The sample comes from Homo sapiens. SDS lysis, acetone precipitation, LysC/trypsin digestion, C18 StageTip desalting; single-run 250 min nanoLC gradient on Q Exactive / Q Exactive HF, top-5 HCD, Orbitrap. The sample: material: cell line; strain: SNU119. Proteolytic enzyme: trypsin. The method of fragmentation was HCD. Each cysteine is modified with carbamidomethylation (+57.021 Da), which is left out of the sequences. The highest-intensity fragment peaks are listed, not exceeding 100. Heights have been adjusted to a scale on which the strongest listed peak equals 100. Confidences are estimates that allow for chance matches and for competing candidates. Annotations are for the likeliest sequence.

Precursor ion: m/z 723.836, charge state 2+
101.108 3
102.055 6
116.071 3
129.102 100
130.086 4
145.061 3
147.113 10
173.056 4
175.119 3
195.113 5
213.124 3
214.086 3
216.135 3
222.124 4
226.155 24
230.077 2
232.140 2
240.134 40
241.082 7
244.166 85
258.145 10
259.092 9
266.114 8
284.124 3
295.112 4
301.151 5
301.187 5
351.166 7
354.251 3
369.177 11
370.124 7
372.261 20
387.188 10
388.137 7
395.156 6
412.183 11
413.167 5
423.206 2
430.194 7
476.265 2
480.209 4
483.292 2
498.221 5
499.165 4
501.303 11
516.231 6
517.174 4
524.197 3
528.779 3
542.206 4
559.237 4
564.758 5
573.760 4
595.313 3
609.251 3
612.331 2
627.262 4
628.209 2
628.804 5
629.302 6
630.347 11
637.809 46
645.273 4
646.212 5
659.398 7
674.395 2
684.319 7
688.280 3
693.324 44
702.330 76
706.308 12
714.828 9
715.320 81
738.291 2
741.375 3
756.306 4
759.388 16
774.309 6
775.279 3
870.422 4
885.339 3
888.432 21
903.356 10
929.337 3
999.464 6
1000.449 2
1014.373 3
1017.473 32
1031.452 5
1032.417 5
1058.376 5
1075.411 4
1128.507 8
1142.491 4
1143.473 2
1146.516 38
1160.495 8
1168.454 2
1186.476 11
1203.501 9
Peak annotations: 147.113 y1 | 244.166 y2 | 372.261 y3 | 501.303 y4 | 630.347 y5 | 759.388 y6 | 888.432 y7 | 1017.473 y8 | 1146.516 y9 | 573.760 y9++ | 637.809 y10++ | 173.056 b1 | 301.151 b2 | 430.194 b3 | 559.237 b4 | 688.280 b5 | 1075.411 b8 | 1203.501 b9 | 129.102 y1-H2O | 130.086 y1-NH3 | 226.155 y2-H2O | 354.251 y3-H2O | 483.292 y4-H2O | 612.331 y5-H2O | 741.375 y6-H2O | 870.422 y7-H2O | 999.464 y8-H2O | 1000.449 y8-NH3 | 1128.507 y9-H2O | 564.758 y9-H2O++ | 628.804 y10-H2O++ | 629.302 y10-NH3++ | 284.124 b2-NH3 | 412.183 b3-H2O | 413.167 b3-NH3 | 542.206 b4-NH3 | 929.337 b7-NH3 | 1058.376 b8-NH3 | 1186.476 b9-NH3 | 145.061 a1 | 714.828 p-H2O++ | 715.320 p-NH3++ | 240.134 int(KE-H2O) | 241.082 int(EE-H2O) | 258.145 int(KE) | 259.092 int(EE) | 369.177 int(KEE-H2O) | 370.124 int(EEE-H2O) | 387.188 int(KEE) | 388.137 int(EEE) | 516.231 int(KEEE) | 101.108 imm K | 102.055 imm E
Peptide call: (carb)-EKEEEEEEKPK
ID confidence: 99%
Alternative assignments: none in contention
Molecular formula: C59H95N15O27 | Matched intensity: 71% | Cleavages seen: 10 of 10